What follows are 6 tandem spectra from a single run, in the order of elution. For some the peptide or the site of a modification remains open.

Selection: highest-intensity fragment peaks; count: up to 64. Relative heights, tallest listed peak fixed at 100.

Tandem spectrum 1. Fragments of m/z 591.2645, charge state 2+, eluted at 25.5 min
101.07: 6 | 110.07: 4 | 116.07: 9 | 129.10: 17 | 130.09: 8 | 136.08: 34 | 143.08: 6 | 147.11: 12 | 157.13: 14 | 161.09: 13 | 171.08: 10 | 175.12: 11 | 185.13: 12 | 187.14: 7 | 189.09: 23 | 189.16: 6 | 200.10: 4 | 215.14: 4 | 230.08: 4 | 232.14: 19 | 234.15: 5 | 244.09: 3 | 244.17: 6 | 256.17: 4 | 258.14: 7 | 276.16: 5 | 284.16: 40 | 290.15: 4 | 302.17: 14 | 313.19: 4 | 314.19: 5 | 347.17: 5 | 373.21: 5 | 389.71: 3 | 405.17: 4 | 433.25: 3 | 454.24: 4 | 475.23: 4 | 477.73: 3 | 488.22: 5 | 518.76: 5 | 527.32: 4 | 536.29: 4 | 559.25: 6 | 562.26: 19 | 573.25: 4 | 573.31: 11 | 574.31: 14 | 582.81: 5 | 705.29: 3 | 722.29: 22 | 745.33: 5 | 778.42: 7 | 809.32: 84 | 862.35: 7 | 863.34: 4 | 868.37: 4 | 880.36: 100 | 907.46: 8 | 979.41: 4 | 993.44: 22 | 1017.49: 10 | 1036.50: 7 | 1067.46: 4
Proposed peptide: STIASC[Carbamidomethyl]SQDGR
How sure: 99%
Labelled peaks: {"175.12": "y(1)", "232.14": "y(2)", "347.17": "y(3)", "475.23": "y(4)", "562.26": "y(5)", "722.29": "y(6)", "809.32": "y(7)", "405.17": "y(7)++", "880.36": "y(8)", "993.44": "y(9)", "189.09": "b(2)", "302.17": "b(3)", "373.21": "b(4)", "862.35": "y(8)-H2O", "863.34": "y(8)-NH3", "488.22": "y(9)-H2O++", "171.08": "b(2)-H2O", "284.16": "b(3)-H2O", "161.09": "a(2)", "157.13": "IA-CO internal", "185.13": "IA internal", "187.14": "TI-CO internal", "215.14": "TI internal", "244.09": "QD internal", "101.07": "imm(Q)"}

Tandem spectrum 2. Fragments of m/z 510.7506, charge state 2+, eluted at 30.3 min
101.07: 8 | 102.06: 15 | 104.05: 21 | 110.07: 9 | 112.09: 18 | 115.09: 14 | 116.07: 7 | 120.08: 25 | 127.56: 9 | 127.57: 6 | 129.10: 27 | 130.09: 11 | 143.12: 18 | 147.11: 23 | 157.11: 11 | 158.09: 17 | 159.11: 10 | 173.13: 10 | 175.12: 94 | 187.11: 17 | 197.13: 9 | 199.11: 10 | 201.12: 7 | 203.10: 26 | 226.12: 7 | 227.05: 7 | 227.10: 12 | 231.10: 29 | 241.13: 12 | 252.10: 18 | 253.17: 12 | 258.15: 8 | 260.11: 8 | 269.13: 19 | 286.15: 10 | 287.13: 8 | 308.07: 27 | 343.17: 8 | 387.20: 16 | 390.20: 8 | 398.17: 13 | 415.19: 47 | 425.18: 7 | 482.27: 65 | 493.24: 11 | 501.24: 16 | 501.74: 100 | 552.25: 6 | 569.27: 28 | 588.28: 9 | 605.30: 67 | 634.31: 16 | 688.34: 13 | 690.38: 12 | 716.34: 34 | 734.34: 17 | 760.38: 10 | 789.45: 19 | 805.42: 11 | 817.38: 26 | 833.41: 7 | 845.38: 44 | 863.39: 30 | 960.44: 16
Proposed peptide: REEPGFER as its M+1 isotope
How sure: 99%
Labelled peaks: {"175.12": "y(1)", "605.30": "y(5)", "734.34": "y(6)", "863.39": "y(7)", "286.15": "b(2)", "415.19": "b(3)", "569.27": "b(5)", "716.34": "b(6)", "845.38": "b(7)", "157.11": "y(1)-H2O", "158.09": "y(1)-NH3", "287.13": "y(2)-NH3", "588.28": "y(5)-NH3", "269.13": "b(2)-NH3", "398.17": "b(3)-NH3", "552.25": "b(5)-NH3", "387.20": "a(3)", "688.34": "a(6)", "817.38": "a(7)", "501.24": "prec-H2O++", "501.74": "prec-NH3++", "199.11": "EP-CO internal", "227.10": "EP internal", "102.06": "imm(E)", "112.09": "imm(R-NH3)", "120.08": "imm(F)"}

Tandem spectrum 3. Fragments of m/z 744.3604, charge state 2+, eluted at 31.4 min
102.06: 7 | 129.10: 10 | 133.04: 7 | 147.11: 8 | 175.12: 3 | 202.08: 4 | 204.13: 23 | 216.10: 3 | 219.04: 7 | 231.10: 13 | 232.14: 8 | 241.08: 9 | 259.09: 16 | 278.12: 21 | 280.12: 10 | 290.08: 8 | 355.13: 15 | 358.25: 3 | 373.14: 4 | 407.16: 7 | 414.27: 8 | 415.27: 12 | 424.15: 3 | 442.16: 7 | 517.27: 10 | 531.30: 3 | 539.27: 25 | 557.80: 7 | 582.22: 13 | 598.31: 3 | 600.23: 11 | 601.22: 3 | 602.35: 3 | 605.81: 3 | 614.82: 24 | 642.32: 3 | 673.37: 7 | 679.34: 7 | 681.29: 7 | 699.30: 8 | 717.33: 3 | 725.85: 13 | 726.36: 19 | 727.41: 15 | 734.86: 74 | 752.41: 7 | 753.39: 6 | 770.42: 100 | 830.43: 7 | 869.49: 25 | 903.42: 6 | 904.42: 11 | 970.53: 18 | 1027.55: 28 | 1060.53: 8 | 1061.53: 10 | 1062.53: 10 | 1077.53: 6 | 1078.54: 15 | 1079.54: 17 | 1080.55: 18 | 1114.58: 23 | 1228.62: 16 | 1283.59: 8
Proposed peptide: EENSGTVPRPSEGK as its M+1 isotope
How sure: 99%
Labelled peaks: {"147.11": "y(1)", "204.13": "y(2)", "517.27": "y(5)", "673.37": "y(6)", "770.42": "y(7)", "869.49": "y(8)", "970.53": "y(9)", "1027.55": "y(10)", "1114.58": "y(11)", "557.80": "y(11)++", "1228.62": "y(12)", "614.82": "y(12)++", "679.34": "y(13)++", "259.09": "b(2)", "373.14": "b(3)", "1283.59": "b(12)", "129.10": "y(1)-H2O", "752.41": "y(7)-H2O", "753.39": "y(7)-NH3", "605.81": "y(12)-H2O++", "241.08": "b(2)-H2O", "355.13": "b(3)-H2O", "442.16": "b(4)-H2O", "600.23": "b(6)-H2O", "601.22": "b(6)-NH3", "699.30": "b(7)-H2O", "102.06": "a(1)", "231.10": "a(2)", "734.86": "prec-H2O++", "202.08": "NS internal"}

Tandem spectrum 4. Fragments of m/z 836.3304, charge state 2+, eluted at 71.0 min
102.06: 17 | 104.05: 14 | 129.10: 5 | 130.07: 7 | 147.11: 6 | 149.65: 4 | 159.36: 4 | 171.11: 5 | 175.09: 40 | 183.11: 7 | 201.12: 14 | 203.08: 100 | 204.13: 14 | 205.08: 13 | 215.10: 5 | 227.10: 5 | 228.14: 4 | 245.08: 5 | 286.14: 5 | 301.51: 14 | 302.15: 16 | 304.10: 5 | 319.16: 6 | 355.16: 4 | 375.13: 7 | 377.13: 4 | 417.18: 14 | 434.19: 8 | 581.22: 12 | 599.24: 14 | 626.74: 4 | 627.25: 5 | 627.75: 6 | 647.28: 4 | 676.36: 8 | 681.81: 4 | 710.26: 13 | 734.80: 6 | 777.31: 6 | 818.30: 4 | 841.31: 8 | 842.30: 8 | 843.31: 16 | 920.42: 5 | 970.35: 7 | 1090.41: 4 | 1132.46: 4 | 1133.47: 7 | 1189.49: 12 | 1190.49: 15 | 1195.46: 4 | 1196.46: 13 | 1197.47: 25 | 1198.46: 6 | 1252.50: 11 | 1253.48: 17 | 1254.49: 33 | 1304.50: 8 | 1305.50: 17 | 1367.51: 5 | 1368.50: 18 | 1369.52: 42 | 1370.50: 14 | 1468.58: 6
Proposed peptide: MAVDGPEQ[Deamidated]MEM[Oxidation]DDGK as its M+2 isotope
How sure: 70%
Competing matches: MAVDGPEQMEM[Oxidation]DDGK as its M+3 isotope (20%)
The 1 Da shift has two readings: isotope or deamidation.
Labelled peaks (first sequence): {"147.11": "y(1)", "204.13": "y(2)", "319.16": "y(3)", "434.19": "y(4)", "581.22": "y(5)", "710.26": "y(6)", "841.31": "y(7)", "970.35": "y(8)", "1196.46": "y(10)", "1253.48": "y(11)", "1368.50": "y(12)", "203.08": "b(2)", "302.15": "b(3)", "417.18": "b(4)", "129.10": "y(1)-H2O", "777.31": "y(7)-CH4SO", "1304.50": "y(12)-CH4SO", "175.09": "a(2)", "171.11": "AV internal", "215.10": "VD internal", "227.10": "PE internal", "286.14": "AVD internal", "102.06": "imm(E)", "104.05": "imm(M)", "842.30": "y(7) iso1", "843.31": "y(7) iso2", "1197.47": "y(10) iso1", "1254.49": "y(11) iso1", "1305.50": "y(12)-CH4SO iso1"}

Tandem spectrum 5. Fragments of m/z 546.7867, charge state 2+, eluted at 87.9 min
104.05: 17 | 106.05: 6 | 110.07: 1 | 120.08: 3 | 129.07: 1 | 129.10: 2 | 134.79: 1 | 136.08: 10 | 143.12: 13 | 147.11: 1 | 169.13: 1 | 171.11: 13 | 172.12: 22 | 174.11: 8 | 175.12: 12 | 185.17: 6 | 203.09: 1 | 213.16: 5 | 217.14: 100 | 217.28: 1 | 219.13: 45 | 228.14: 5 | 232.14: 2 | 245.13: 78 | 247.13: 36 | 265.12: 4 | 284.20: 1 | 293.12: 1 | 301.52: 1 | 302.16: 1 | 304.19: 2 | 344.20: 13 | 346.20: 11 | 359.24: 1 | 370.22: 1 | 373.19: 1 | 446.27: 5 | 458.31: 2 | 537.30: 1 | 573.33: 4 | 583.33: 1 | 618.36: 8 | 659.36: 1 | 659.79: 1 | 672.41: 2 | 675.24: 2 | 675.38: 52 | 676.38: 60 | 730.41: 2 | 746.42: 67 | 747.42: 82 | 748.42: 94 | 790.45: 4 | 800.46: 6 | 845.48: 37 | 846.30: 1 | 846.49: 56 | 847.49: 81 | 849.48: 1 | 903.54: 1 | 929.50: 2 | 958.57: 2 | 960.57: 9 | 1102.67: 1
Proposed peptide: YEQVDLIGR
How sure: 85%
Labelled peaks: {"175.12": "y(1)", "232.14": "y(2)", "458.31": "y(4)", "573.33": "y(5)", "672.41": "y(6)", "800.46": "y(7)", "929.50": "y(8)", "293.12": "b(2)", "265.12": "a(2)", "136.08": "imm(Y)"}

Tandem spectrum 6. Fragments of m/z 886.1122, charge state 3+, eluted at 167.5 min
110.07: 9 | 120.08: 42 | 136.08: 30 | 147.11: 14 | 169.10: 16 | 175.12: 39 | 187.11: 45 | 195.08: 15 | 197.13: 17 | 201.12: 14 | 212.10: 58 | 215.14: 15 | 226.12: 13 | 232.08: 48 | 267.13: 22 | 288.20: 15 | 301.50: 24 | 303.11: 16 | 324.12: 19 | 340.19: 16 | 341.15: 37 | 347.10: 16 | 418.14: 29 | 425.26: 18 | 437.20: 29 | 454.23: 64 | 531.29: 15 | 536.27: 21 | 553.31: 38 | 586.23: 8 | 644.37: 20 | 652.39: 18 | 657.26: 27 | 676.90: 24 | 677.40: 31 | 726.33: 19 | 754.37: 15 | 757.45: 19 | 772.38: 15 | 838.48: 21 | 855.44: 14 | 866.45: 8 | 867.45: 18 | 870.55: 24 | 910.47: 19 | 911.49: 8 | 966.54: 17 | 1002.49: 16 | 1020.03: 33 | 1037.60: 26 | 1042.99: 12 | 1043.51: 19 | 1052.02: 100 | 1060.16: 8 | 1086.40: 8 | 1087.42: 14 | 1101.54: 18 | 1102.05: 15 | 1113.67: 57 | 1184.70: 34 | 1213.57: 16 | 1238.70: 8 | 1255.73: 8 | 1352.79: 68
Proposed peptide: NPELVPQNYM[Oxidation]TDSLAQSVVQHLR as its M+1 isotope
How sure: 99%
Labelled peaks: {"175.12": "y(1)", "288.20": "y(2)", "425.26": "y(3)", "652.39": "y(5)", "838.48": "y(7)", "966.54": "y(8)", "1037.60": "y(9)", "1052.02": "y(18)++", "1101.54": "y(19)++", "212.10": "b(2)", "341.15": "b(3)", "454.23": "b(4)", "1020.03": "y(18)-CH4SO++", "1043.51": "y(18)-NH3++", "195.08": "b(2)-NH3", "324.12": "b(3)-NH3", "437.20": "b(4)-NH3", "536.27": "b(5)-NH3", "340.19": "PEL internal", "110.07": "imm(H)", "136.08": "imm(Y)"}

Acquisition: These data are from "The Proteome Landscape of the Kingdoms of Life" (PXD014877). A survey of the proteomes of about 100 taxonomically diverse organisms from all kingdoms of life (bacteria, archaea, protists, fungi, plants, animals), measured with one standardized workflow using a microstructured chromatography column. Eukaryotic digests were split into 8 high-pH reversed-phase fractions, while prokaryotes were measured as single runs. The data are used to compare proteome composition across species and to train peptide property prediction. Digestion was done with trypsin. Tandem mass spectra were obtained on Q Exactive by means of HCD fragmentation.